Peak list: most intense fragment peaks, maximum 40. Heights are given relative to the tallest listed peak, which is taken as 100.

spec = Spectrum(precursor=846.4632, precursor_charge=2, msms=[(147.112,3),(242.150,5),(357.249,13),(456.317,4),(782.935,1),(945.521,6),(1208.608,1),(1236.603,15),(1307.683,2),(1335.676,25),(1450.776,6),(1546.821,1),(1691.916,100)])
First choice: GAIIGDTIVSGTEVPIK, carrying a sodium ion in place of a proton (+21.982 Da) at an undetermined site, probability 0.40
Measured neutral mass: 1690.912 Da
Peak labels: 147.112 y1+, 242.150 b3+, 357.249 y3+, 456.317 y4+, 1208.608 a13+, 1236.603 b13+, 1307.683 a14+, 1335.676 b14+, 1450.776 y14+, 1546.821 y15-NH3+, 1691.916 precursor+

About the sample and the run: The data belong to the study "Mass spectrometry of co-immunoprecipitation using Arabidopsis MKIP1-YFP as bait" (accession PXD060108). This one is from Arabidopsis thaliana. Co-immunoprecipitation with anti-YFP beads coupled to shotgun proteomics was used to identify proteins bound to the plastid protein MKIP1 in Arabidopsis lines expressing MKIP1-YFP, with untransformed wild-type (Col-0) plants as controls. Three independent experiments with multiple replicate plants were analysed separately. Soluble leaf proteins immunoprecipitated with anti-YFP µMACS beads; TCA precipitation, microwave trypsin digestion, optional Phoenix cleanup; nanoAcquity C18 90-min gradient, Q Exactive DDA top12 HCD; MaxQuant. Conditions of this sample: strain: Col-0; extract: anti-YFP co-immunoprecipitate. Peptides were produced with trypsin as the protease. The data come from Q Exactive. Fragment m/z values are singly charged equivalents where a charge could be assigned, and as recorded otherwise.